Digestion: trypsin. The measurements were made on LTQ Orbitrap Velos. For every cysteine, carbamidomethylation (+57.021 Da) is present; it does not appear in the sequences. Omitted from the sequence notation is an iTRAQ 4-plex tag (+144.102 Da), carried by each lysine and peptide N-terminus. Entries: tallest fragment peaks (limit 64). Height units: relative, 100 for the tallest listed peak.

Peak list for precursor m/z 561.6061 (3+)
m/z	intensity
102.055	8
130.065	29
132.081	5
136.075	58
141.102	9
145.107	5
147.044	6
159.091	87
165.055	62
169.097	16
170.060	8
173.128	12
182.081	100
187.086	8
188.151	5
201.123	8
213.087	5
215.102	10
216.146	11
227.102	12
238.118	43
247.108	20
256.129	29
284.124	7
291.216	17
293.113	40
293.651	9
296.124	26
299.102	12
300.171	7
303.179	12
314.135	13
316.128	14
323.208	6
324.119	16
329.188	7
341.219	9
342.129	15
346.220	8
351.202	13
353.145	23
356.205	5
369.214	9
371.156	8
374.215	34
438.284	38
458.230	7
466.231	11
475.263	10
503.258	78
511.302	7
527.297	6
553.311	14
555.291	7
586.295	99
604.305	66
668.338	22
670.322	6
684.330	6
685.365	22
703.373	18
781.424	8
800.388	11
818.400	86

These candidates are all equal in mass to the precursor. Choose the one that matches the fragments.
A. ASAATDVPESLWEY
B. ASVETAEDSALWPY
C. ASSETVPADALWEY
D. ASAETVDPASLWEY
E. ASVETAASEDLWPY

Candidate D, ASAETVDPASLWEY. Series b and y, matched ions: 4 for A, 4 for B, 3 for C, 8 for D and 4 for E.

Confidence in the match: 0.99
Peak identities:
102.055 E immonium
136.075 Y immonium
141.102 int(PA-CO)
159.091 W immonium
169.097 int(PA)
173.128 int(TV-CO)
182.081 y1+
188.151 a1+
201.123 int(TV)
213.087 int(DP)
215.102 int(VD)
216.146 b1+
238.118 int(PAS-H2O)
256.129 int(PAS)
284.124 int(DPA)
293.113 y2-H2O+
300.171 int(LW)
303.179 b2+
316.128 int(WE)
346.220 a3+
356.205 b3-H2O+
369.214 int(PASL)
371.156 int(DPAS)
374.215 b3+
475.263 a4+
503.258 b4+
555.291 int(PASLW)
586.295 b5-H2O+
604.305 b5+
684.330 int(PASLWE)
685.365 b6-H2O+
703.373 b6+
800.388 b7-H2O+
818.400 b7+